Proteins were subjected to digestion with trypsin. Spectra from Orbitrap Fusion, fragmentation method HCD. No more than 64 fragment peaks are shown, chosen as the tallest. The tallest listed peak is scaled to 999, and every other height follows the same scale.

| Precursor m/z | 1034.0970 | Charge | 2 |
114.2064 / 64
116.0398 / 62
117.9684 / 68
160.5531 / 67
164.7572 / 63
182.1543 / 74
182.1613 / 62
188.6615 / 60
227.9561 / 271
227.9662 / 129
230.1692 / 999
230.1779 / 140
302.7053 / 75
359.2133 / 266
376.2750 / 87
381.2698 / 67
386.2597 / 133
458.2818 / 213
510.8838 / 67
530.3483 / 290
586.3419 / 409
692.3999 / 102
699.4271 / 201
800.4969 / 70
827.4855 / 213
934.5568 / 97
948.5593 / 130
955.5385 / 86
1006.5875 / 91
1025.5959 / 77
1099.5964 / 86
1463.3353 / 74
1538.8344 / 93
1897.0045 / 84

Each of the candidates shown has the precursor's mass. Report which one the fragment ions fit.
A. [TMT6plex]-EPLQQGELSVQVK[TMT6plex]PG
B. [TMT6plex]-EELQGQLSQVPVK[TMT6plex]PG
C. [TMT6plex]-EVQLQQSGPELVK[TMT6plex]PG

Answer: C ([TMT6plex]-EVQLQQSGPELVK[TMT6plex]PG).

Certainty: 99%
Fragment matches:
- y3, 530.35
- b1, 359.21
- b2, 458.28
- b3, 586.34
- b4, 699.43
- b5, 827.49
- b6, 955.54
- b8, 1099.60
- precursor-NH3 2+, 1025.60
- whole tag, 230.17